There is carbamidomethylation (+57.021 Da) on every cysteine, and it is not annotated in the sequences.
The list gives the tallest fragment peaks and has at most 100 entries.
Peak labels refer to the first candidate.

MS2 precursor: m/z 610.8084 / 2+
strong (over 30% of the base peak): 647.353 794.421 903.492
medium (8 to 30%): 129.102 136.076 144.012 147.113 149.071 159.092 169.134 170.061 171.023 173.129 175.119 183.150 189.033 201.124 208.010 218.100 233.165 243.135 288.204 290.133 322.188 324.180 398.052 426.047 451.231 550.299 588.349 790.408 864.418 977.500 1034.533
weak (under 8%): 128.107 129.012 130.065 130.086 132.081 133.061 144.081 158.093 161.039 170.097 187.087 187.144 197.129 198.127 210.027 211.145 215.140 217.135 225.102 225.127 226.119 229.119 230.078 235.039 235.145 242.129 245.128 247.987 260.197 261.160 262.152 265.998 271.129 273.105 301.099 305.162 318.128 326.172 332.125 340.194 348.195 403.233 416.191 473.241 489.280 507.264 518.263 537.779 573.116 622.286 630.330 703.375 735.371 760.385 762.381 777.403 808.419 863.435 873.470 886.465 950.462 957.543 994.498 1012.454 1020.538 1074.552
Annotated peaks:
- 175.119: y1
- 262.152: y2
- 489.280: y4
- 588.349: y5
- 703.375: y6
- 790.408: y7
- 903.492: y8
- 1034.533: y9
- 318.128: b2
- 158.093: y1-NH3
- 245.128: y2-NH3
- 886.465: y8-NH3
- 290.133: a2
- 159.092: imm(W)
Assignment: WMLSDVNLSR 0.99
PTMs: none
Calculated mass: 1219.6019 Da
Explained intensity: 22%
Bond coverage: 8 of 9
Cleavage: one end was not made by the enzyme
Stretches of unproven order: N7-L8

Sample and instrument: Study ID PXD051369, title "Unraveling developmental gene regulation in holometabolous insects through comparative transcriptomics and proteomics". The sample was taken from Bombyx mori. Digestion enzyme: trypsin. Mass spectrometer Orbitrap Exploris 480, fragmentation HCD.